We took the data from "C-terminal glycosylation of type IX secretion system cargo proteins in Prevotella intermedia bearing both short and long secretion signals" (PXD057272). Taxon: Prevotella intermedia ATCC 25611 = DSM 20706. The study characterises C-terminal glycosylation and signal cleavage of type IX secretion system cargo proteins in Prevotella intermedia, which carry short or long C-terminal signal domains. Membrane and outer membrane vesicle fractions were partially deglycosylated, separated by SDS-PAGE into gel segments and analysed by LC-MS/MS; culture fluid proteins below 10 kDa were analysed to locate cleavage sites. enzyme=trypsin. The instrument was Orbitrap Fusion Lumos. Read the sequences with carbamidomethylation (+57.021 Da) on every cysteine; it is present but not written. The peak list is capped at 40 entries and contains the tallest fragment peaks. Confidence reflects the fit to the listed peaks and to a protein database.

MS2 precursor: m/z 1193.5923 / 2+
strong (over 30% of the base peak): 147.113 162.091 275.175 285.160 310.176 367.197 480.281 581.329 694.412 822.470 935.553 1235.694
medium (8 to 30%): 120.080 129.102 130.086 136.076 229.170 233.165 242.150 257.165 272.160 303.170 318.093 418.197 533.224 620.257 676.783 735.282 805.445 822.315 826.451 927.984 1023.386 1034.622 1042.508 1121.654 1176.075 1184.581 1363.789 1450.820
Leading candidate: (+42.01)-FIDDSDSNSKNSVLQITLGYK - 0.90
Modifications: acetylation on the N-terminus
Formula: C104H164N26O38
Monoisotopic mass: 2385.1700 Da
Mass error: +0.0 ppm
Share of listed intensity explained: 94%
Bonds covered: 19 of 20
Species: Prevotella intermedia
Observed mass: 2385.170 Da
Stretches of unproven order: F1-I2
Peak assignments: {"120.08": "imm F", "129.10": "y(1)-H2O+", "130.09": "y(1)-NH3+", "136.08": "imm Y", "147.11": "y(1)+", "162.09": "a(1)+", "242.15": "internal LQ", "272.16": "internal TLG", "275.18": "a(2)+", "285.16": "b(2)-H2O+", "303.17": "b(2)+", "310.18": "y(2)+", "318.09": "internal DDS", "367.20": "y(3)+", "418.20": "b(3)+", "480.28": "y(4)+", "533.22": "b(4)+", "581.33": "y(5)+", "620.26": "b(5)+", "676.78": "b(12)++", "694.41": "y(6)+", "735.28": "b(6)+", "805.45": "y(7)-NH3+", "822.32": "b(7)+", "822.47": "y(7)+", "826.45": "y(15)++", "935.55": "y(8)+", "1023.39": "b(9)+", "1034.62": "y(9)+", "1042.51": "y(19)++", "1121.65": "y(10)+", "1184.58": "precursor-H2O++", "1235.69": "y(11)+", "1363.79": "y(12)+", "1450.82": "y(13)+"}